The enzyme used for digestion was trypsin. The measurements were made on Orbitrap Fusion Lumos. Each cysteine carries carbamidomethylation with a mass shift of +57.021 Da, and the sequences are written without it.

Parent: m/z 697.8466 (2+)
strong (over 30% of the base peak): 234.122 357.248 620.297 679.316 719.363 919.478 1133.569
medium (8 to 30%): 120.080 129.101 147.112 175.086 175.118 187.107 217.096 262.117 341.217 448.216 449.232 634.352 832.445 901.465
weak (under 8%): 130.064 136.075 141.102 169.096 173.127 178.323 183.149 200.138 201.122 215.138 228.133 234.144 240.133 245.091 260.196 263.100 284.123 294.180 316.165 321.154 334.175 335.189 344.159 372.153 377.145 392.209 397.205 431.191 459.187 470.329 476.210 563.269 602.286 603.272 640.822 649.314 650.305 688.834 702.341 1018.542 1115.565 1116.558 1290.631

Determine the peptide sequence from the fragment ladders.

At charge 2+, a precursor m/z of 697.8466 gives a neutral mass of 1393.679 Da.

Reading the y ions from the C-terminus, with water plus a proton (19.018) as the start:
y1 147.112: +128.094 = K
y2 234.144: +87.032 = S
y3 335.189: +101.045 = T
y4 392.209: +57.020 = G
y5 449.232: +57.023 = G
y6 563.269: +114.037 = N
y7 620.297: +57.028 = G
y8 719.363: +99.066 = V
y9 832.445: +113.082 = L/I
y10 919.478: +87.033 = S
y11 1018.542: +99.064 = V
y12 1133.569: +115.027 = D
Delta (MH+ - last y): 261.12 = a gap that could be F + N

b ions: N-terminus first, starting mass one proton (1.007):
b2 262.117: +261.110 = a gap that could be F + N
b3 377.145: +115.028 = D
b4 476.210: +99.065 = V

These singly charged ions give only part of the sequence: <gap 261.110>DVSLVGNGGTSK. Leu and Ile weigh the same, so both are written L.

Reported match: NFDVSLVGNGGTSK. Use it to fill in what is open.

261.110 = NF (calculated 261.111)
Peptide mass: 1393.684 Da (calculated).

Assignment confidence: 99%
Assigned peaks: 919.478 [y10+], 234.122 [a2+], 620.297 [y7+], 1133.569 [y12+], 719.363 [y8+], 187.107 [int VS], 262.117 [b2+], 120.080 [imm(F)], 832.445 [y9+], 449.232 [y5+], 147.112 [y1+], 129.101 [y1-H2O+], 448.216 [a4+], 901.465 [y10-H2O+], 1018.542 [y11+], 476.210 [b4+], 563.269 [y6+], 1116.558 [y12-NH3+], 173.127 [int SL-CO], 1115.565 [y12-H2O+], 459.187 [b4-NH3+], 234.144 [y2+], 392.209 [y4+], 377.145 [b3+], 603.272 [y7-NH3+], 169.096 [int VS-H2O], 245.091 [b2-NH3+], 335.189 [y3+], 602.286 [y7-H2O+], 640.822 [y13++], 263.100 [int FD], 702.341 [y8-NH3+], 688.834 [parent-H2O++], 201.122 [int SL]